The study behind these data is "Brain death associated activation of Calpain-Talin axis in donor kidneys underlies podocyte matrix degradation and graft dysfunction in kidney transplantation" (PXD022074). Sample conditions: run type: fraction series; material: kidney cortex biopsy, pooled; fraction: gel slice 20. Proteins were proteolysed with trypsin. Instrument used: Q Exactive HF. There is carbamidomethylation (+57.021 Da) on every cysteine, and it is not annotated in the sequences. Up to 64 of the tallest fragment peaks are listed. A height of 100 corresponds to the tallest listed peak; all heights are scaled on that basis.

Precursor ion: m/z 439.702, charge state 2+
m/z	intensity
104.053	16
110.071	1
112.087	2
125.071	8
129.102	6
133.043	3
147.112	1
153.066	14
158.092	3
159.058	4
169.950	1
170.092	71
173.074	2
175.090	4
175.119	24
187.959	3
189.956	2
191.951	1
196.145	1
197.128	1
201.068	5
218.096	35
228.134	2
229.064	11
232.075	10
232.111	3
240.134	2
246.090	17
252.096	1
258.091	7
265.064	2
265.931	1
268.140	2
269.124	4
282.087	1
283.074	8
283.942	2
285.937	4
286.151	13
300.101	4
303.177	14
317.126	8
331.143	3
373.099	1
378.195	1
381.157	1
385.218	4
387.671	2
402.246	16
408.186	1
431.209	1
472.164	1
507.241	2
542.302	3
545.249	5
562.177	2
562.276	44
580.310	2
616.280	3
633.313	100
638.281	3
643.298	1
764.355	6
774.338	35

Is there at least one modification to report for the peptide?
No, none.

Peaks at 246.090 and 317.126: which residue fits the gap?
Between the peaks lies a gap of 71.036, matching alanine (A), for which the residue mass is 71.037.

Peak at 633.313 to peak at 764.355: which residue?
The gap equals 131.042 and corresponds to methionine (M), which has a residue mass of 131.040.

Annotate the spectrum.
y1 +R (175.119) | y2 +Q (303.177) | y3 +V (402.246) | y4 +C (562.276) | y5 +A (633.313) | y6 +M (764.355) | b2 +NM (246.090) | b3 +A (317.126) | y1-17 (158.092) | y2-17 (286.151) | y3-17 (385.218) | y4-17 (545.249) | y5-17 (616.280) | b2-17 (229.064) | b3-17 (300.101) | a2 (218.096) | int VQ (228.134) | int AC (232.075) | int ACV (331.143) | immonium M (104.053) | immonium R-17 (112.087) | immonium C(cam) (133.043)

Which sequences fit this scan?
NMACVQR
Match confidence: very strong, 99%
Next best: none